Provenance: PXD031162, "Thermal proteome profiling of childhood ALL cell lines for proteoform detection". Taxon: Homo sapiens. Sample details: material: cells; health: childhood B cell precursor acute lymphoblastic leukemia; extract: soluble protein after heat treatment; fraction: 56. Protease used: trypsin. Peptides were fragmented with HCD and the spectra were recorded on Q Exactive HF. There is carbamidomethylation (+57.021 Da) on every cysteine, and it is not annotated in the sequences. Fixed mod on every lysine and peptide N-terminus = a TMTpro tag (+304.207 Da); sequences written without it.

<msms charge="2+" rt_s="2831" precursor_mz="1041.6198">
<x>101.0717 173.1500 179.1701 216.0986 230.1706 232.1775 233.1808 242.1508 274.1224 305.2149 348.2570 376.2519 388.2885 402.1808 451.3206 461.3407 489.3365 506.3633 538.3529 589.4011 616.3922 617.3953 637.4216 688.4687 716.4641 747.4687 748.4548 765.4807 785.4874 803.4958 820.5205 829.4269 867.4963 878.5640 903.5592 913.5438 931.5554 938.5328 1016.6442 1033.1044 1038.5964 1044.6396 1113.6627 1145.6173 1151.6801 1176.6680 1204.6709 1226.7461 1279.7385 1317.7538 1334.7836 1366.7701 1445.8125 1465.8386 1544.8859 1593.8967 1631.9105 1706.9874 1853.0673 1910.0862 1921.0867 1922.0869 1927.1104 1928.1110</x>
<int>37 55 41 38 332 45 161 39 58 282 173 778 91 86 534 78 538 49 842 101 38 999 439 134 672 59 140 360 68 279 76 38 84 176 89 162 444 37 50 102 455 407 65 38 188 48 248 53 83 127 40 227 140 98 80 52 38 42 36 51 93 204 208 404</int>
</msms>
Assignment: ALQVSQICIQVSK - confident, 99%
PTMs: only the fixed ones
Formula: C79[13C]14H162N20[15N]4O26S
Precursor mass error: +4.2 ppm
Intensity explained: 82%
Bonds covered: 12 of 12
Protein match: Probable ATP-dependent RNA helicase DDX6 (DDX6, P26196)
Position in protein: 177-189
Peptide ends: one end was not made by the enzyme
Order not fixed by the main ion series: none
Fragment assignments: [(101.0717, "Imm-Q"), (216.0986, "internal SQ"), (242.1508, "internal LQ"), (274.1224, "internal IC"), (305.2149, "cleaved tag"), (348.2570, "a1"), (376.2519, "b1"), (402.1808, "internal QIC"), (451.3206, "y1"), (461.3407, "a2"), (489.3365, "b2"), (538.3529, "y2"), (589.4011, "a3"), (617.3953, "b3"), (637.4216, "y3"), (688.4687, "a4"), (716.4641, "b4"), (747.4687, "y4-H2O"), (748.4548, "y4-NH3"), (765.4807, "y4"), (785.4874, "b5-H2O"), (803.4958, "b5"), (878.5640, "y5"), (903.5592, "a6"), (913.5438, "b6-H2O"), (931.5554, "b6"), (1016.6442, "a7"), (1033.1044, "p-NH3++"), (1038.5964, "y6"), (1044.6396, "b7"), (1151.6801, "y7"), (1176.6680, "a8"), (1204.6709, "b8"), (1279.7385, "y8"), (1317.7538, "b9"), (1366.7701, "y9"), (1445.8125, "b10"), (1465.8386, "y10"), (1544.8859, "b11"), (1593.8967, "y11"), (1631.9105, "b12"), (1706.9874, "y12")]